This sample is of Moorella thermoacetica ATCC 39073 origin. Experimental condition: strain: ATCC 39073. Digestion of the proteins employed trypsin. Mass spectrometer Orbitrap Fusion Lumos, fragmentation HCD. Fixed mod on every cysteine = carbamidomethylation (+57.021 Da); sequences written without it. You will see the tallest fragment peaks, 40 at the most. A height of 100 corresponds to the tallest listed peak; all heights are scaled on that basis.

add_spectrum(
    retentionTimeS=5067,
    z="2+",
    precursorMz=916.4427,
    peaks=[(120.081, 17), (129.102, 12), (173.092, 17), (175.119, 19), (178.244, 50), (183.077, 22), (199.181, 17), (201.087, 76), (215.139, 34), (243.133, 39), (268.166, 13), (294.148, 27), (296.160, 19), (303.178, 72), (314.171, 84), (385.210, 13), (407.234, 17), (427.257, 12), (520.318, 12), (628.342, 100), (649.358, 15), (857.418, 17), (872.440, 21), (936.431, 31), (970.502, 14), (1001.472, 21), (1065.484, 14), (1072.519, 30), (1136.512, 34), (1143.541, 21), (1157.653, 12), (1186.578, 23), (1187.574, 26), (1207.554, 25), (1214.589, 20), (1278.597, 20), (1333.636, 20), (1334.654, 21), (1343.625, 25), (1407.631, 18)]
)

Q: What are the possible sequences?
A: ELANAFSELNDPIDQR [95%]

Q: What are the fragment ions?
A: 175.119: y1, 303.178: y2, 628.342: y5, 857.418: y7, 970.502: y8, 1186.578: y10, 1333.636: y11, 243.133: b2, 314.171: b3, 296.160: b3-H2O, 215.139: a2, 120.081: immonium F, 1187.574: y10 isotope

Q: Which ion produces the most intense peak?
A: The ion y5 gives the peak at m/z 628.342; it corresponds to the last 5 residues (PIDQR), charge 1+.

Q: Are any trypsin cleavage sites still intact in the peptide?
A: Missed sites: 0.

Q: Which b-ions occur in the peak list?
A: b2 and b3.